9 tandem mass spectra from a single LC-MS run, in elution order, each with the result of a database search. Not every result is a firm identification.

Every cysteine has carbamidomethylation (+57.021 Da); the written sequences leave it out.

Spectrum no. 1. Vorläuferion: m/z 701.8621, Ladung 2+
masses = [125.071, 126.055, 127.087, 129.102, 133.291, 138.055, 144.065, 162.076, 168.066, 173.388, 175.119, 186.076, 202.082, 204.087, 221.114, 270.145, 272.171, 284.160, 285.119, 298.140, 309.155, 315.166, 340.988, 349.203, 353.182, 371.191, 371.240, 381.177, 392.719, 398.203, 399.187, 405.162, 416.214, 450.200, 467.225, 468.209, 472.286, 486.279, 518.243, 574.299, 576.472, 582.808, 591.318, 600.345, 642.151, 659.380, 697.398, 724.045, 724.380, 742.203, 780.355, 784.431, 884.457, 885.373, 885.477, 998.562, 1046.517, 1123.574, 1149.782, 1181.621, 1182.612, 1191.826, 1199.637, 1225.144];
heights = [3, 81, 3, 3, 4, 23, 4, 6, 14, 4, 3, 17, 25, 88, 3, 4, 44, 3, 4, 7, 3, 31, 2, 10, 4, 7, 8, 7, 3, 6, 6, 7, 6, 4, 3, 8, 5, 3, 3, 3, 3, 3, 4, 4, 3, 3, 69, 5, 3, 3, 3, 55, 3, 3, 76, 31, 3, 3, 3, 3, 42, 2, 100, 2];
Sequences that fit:
* SN(hexnac)LTSPQTVPR [fair, 80%]
* S(hexnac)NLTSPQTVPR [speculative, 10%]
Same sequence; the site is what is uncertain.
Identified fragments, taking the likeliest candidate: 175.119 = y1+, 272.171 = y2+, 349.203 = y6++, 371.240 = y3+, 392.719 = y7++, 405.162 = b2+, 472.286 = y4+, 518.243 = b3+, 600.345 = y5+, 697.398 = y6+, 784.431 = y7+, 885.477 = y8+, 998.562 = y9+

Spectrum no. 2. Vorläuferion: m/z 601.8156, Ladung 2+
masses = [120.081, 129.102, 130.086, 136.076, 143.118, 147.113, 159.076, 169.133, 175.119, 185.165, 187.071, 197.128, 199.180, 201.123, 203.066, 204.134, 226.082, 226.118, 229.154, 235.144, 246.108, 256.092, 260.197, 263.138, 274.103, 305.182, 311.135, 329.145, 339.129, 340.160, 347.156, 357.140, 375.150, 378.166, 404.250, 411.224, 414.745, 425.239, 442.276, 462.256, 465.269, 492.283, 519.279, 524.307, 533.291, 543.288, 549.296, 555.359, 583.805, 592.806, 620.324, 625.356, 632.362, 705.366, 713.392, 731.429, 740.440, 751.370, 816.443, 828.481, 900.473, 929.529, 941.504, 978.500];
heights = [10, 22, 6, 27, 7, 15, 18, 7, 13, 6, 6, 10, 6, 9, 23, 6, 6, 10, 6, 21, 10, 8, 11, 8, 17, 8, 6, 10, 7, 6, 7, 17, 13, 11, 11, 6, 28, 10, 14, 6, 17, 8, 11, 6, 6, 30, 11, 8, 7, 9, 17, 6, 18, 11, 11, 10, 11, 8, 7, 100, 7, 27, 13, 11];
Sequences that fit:
* SDATPVLDVTGK [firm, 99%]
Identified fragments: 129.102 = y1-H2O+, 130.086 = y1-NH3+, 147.113 = y1+, 159.076 = internal TG, 169.133 = internal PV-CO, 187.071 = internal DA, 197.128 = internal PV, 201.123 = internal VT, 203.066 = b2+, 204.134 = y2+, 246.108 = a3+, 256.092 = b3-H2O+, 274.103 = b3+, 305.182 = y3+, 347.156 = a4+, 357.140 = b4-H2O+, 375.150 = b4+, 404.250 = y4+, 414.745 = y8++, 425.239 = internal PVLD, 465.269 = y9++, 519.279 = y5+, 524.307 = internal PVLDV, 549.296 = y11-H2O++, 592.806 = parent-H2O++, 625.356 = internal PVLDVT, 632.362 = y6+, 731.429 = y7+, 828.481 = y8+, 929.529 = y9+

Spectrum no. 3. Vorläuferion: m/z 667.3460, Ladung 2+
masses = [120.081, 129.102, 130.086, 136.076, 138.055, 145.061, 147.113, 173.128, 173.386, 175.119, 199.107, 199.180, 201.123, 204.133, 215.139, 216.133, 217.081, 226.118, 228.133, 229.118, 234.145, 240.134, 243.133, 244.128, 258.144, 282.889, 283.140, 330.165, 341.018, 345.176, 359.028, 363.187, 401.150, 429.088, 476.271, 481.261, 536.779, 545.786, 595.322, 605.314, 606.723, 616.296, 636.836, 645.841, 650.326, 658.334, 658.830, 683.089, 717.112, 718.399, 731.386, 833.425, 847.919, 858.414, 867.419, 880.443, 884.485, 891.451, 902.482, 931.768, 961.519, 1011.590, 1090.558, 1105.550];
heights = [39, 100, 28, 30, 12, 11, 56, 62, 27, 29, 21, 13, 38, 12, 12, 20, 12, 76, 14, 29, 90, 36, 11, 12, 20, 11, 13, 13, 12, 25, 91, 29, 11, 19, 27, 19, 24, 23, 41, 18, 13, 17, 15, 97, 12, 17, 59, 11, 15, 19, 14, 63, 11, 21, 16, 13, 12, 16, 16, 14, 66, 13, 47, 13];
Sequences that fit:
* (carb)-TVEKDIEIESK [good, 90%]
Identified fragments: 129.102 = y1-H2O+, 130.086 = y1-NH3+, 145.061 = b1+, 147.113 = y1+, 201.123 = internal VE-CO, 215.139 = internal IE-CO, 216.133 = a2+, 217.081 = internal ES, 226.118 = b2-H2O+, 229.118 = internal VE, 234.145 = y2+, 240.134 = internal EK-H2O, 243.133 = internal IE, 244.128 = b2+, 258.144 = internal EK, 330.165 = internal IES, 345.176 = a3+, 363.187 = y3+, 476.271 = y4+, 481.261 = y8++, 536.779 = y9-H2O++, 545.786 = y9++, 595.322 = y10++, 605.314 = y5+, 616.296 = b5+, 658.334 = parent-H2O++, 658.830 = parent-NH3++, 718.399 = y6+, 833.425 = y7+, 858.414 = b7+, 961.519 = y8+, 1090.558 = y9+

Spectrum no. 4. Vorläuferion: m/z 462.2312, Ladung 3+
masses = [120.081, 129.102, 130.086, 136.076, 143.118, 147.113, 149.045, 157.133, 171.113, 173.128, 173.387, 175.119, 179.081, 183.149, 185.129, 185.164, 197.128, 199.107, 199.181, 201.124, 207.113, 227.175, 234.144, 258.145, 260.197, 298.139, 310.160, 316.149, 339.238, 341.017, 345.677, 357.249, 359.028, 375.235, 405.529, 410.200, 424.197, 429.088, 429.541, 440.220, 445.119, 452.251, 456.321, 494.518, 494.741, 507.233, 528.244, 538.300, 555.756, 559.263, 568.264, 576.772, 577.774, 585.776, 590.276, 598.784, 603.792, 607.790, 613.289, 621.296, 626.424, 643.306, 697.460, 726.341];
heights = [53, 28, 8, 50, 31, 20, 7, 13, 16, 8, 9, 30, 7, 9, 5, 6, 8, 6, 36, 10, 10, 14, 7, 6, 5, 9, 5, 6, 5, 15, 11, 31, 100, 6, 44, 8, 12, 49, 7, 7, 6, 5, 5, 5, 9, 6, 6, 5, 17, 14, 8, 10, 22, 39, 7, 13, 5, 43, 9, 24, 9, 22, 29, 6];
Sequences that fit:
* VAPEVIAEYTVR, carrying a calcium ion in place of two protons (+37.947 Da) at an undetermined site [good, 90%]
Identified fragments: 136.076 = Imm-Y, 143.118 = a2+, 171.113 = b2+, 175.119 = y1+, 298.139 = internal APE, 375.235 = y3+, 405.529 = y10+++, 494.741 = y8++, 538.300 = y4+, 559.263 = y9++, 598.784 = y10-H2O++, 607.790 = y10++, 643.306 = y11++

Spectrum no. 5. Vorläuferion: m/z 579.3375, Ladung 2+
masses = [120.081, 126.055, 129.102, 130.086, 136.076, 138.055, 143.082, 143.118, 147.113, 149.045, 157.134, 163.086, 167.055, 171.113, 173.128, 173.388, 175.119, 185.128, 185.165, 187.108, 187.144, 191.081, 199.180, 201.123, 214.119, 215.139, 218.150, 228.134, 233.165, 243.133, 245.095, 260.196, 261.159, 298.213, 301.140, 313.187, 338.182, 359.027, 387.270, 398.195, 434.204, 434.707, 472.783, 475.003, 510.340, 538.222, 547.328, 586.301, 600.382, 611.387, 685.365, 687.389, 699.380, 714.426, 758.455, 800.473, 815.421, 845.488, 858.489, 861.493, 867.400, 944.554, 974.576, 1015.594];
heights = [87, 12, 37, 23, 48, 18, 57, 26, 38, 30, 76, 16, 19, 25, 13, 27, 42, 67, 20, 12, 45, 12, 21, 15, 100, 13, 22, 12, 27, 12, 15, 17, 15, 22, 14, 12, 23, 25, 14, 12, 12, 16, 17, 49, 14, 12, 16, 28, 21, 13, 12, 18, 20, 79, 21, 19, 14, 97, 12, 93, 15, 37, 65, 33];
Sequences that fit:
* (carb)-VAVSFTHIIK [good, 90%]
Identified fragments: 120.081 = Imm-F, 129.102 = y1-H2O+, 130.086 = y1-NH3+, 143.082 = b1+, 147.113 = y1+, 214.119 = b2+, 260.196 = y2+, 313.187 = b3+, 472.783 = y8++, 510.340 = y4+, 611.387 = y5+, 758.455 = y6+, 845.488 = y7+, 944.554 = y8+, 1015.594 = y9+

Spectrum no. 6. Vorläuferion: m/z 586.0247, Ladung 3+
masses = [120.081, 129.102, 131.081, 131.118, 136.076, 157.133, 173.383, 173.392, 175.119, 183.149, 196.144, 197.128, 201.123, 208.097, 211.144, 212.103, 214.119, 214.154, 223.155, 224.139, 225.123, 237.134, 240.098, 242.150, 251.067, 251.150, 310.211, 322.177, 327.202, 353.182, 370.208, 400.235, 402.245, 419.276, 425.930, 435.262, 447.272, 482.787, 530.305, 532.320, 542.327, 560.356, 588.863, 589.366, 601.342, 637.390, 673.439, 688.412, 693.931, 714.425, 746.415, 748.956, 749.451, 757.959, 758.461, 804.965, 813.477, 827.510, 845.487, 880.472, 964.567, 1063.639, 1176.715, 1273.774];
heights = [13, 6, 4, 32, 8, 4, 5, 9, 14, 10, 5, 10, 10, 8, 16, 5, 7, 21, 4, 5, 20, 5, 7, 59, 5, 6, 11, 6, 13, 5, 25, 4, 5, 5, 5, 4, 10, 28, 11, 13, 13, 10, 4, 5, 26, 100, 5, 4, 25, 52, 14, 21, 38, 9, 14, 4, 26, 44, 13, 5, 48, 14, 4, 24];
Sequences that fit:
* LQQLPLVHLLAQNIR [firm, 99%]
Identified fragments: 175.119 = y1+, 183.149 = internal LP-CO, 211.144 = internal LP, 214.154 = a2+, 223.155 = internal HL-CO, 224.139 = b2-H2O+, 225.123 = b2-NH3+, 237.134 = internal VH, 242.150 = b2+, 251.150 = internal HL, 310.211 = internal PLV, 353.182 = b3-NH3+, 370.208 = b3+, 402.245 = y3+, 447.272 = internal PLVH, 482.787 = y8++, 530.305 = y4+, 532.320 = y9++, 560.356 = internal PLVHL, 588.863 = y10++, 589.366 = y10++ isotope, 601.342 = y5+, 637.390 = y11++, 673.439 = internal PLVHLL, 693.931 = y12++, 714.425 = y6+, 749.451 = y13-NH3++, 757.959 = y13++, 758.461 = y13++ isotope, 813.477 = y14-NH3++, 827.510 = y7+, 964.567 = y8+, 1063.639 = y9+, 1176.715 = y10+, 1273.774 = y11+

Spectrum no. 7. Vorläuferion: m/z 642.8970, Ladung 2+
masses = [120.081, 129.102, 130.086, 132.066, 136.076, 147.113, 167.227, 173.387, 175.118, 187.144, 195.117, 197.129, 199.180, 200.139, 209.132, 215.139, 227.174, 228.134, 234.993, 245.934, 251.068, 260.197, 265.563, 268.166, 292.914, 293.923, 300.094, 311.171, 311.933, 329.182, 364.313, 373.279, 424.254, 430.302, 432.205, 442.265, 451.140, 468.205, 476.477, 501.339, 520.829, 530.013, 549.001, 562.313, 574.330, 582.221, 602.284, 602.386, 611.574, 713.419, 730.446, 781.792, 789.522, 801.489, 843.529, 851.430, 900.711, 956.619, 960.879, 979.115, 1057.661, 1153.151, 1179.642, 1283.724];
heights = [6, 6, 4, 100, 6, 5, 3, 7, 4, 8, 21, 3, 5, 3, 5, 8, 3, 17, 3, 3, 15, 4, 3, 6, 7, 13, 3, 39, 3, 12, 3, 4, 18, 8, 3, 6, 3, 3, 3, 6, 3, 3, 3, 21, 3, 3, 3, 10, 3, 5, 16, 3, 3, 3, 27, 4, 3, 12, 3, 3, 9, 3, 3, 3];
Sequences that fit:
* (carb)-ALTLLQTAGLLK [good, 85%]
Identified fragments: 129.102 = y1-H2O+, 130.086 = y1-NH3+, 147.113 = y1+, 200.139 = a2+, 228.134 = b2+, 260.197 = y2+, 311.171 = b3-H2O+, 329.182 = b3+, 373.279 = y3+, 424.254 = b4-H2O+, 430.302 = y4+, 442.265 = b4+, 501.339 = y5+, 602.386 = y6+, 713.419 = y7-NH3+, 730.446 = y7+, 843.529 = y8+, 956.619 = y9+, 1057.661 = y10+

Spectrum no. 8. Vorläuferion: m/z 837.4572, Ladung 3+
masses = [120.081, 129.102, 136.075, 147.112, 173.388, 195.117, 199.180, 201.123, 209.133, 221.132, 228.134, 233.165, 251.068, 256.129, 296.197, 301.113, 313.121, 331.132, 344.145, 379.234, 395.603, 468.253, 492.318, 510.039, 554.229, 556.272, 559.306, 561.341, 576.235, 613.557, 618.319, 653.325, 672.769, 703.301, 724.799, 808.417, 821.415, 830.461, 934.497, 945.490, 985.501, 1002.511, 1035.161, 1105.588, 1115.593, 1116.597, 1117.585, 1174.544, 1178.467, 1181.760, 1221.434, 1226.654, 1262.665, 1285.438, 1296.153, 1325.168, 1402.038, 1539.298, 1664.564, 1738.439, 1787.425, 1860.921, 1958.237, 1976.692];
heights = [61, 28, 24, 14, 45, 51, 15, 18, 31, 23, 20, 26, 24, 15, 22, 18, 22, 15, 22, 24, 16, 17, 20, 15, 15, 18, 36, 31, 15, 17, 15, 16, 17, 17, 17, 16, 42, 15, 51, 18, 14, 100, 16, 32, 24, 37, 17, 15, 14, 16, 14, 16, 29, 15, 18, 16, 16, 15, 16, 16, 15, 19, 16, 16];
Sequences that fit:
* LGANEAPPAIISIFLGDQLEDVVK as its M+1 isotope [good, 90%]
Identified fragments: 120.081 = Imm-F, 129.102 = y1-H2O+, 147.112 = y1+, 301.113 = internal GDQ, 344.145 = internal EDV, 379.234 = internal PPAI, 492.318 = internal PPAII, 556.272 = b6+, 653.325 = b7+, 821.415 = b9+, 830.461 = y7+, 934.497 = b10+, 945.490 = y8+, 1002.511 = y9+, 1115.593 = y10+, 1116.597 = b12-H2O+, 1117.585 = b12-NH3+, 1262.665 = y11+

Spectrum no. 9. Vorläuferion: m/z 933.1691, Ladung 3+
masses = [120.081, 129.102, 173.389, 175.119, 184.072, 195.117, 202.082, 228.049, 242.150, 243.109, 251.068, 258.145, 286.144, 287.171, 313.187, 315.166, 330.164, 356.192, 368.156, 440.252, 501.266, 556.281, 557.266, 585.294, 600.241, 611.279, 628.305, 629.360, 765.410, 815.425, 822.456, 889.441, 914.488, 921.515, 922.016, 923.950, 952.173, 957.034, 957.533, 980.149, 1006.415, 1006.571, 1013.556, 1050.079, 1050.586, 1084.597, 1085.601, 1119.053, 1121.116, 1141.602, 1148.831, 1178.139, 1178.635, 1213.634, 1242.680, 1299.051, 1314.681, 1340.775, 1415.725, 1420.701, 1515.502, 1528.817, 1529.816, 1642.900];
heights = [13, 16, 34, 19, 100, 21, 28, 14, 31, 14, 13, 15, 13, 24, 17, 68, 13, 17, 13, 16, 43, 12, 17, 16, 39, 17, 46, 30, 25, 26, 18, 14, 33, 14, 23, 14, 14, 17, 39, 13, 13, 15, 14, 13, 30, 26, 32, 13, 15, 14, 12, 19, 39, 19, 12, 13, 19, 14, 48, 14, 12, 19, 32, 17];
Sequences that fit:
* (carb)-SALQNAASVASLILTTEAVVADKPEQK [good, 90%]
Identified fragments: 129.102 = y1-H2O+, 184.072 = b2-H2O+, 202.082 = b2+, 242.150 = internal LQ, 243.109 = internal QN, 258.145 = y2-NH3+, 287.171 = a3+, 313.187 = internal ALQ, 315.166 = b3+, 356.192 = internal LQN, 501.266 = y4+, 557.266 = b5+, 611.279 = b6-NH3+, 628.305 = b6+, 629.360 = y5+, 815.425 = y7+, 914.488 = y8+, 921.515 = y17++, 922.016 = y17++ isotope, 957.034 = y18++, 1006.571 = y19++, 1013.556 = y9+, 1050.079 = y20++, 1050.586 = y20++ isotope, 1084.597 = y10+, 1085.601 = y21++, 1121.116 = y22++, 1178.139 = y23++, 1178.635 = y23++ isotope, 1213.634 = y11+, 1314.681 = y12+, 1415.725 = y13+, 1528.817 = y14+, 1529.816 = y14+ isotope

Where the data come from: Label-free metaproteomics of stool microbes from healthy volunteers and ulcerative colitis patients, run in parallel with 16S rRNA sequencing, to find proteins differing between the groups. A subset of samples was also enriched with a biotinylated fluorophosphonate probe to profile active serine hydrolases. Experimental condition: organism: human gut microbiota; material: fecal microbes (stool). Cleavage enzyme: trypsin. The peptide ions were fragmented by HCD; the mass spectrometer was Orbitrap Fusion.